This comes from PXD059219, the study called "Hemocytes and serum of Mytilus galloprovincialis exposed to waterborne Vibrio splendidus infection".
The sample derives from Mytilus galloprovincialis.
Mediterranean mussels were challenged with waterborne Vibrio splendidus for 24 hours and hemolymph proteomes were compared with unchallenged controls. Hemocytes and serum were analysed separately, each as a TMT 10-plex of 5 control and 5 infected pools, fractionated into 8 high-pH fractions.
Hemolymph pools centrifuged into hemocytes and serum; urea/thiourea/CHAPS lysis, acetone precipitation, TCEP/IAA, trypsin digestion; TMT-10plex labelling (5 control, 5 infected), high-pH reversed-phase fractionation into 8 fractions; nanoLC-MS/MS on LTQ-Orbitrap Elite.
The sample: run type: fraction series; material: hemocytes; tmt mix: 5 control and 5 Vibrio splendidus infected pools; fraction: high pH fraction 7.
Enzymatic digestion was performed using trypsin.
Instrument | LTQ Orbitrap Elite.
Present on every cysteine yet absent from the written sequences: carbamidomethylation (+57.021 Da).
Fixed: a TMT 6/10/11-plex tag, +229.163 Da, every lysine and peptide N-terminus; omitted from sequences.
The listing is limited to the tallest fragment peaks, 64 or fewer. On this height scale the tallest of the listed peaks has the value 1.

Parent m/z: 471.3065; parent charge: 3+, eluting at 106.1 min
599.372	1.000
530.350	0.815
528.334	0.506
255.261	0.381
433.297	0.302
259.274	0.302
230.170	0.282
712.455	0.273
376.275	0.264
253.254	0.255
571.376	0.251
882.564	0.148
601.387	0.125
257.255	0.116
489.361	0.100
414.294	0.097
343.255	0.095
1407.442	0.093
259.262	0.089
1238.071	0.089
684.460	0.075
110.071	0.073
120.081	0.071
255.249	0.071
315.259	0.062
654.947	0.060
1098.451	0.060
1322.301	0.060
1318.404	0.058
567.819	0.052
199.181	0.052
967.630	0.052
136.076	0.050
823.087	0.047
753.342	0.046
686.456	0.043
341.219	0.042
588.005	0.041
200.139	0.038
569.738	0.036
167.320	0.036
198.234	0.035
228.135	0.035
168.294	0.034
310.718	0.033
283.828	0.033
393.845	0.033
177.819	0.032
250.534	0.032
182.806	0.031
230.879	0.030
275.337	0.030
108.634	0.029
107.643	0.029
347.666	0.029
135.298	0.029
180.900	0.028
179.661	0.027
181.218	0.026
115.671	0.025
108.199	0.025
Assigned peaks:
y_1: 376.275
y_2: 433.297
y_3: 530.350
y_4: 601.387
b_1: 343.255
b_2: 414.294
b_3: 528.334
b_4: 599.372
b_5: 712.455
b_7: 882.564
a_1: 315.259
a_4: 571.376
a_5: 684.460
intact tag: 230.170
Interpretation: IANAIVAPGK (99%)
Mods: only the fixed ones; Precursor error: +0.9 ppm; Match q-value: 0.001; Order taken from the database: none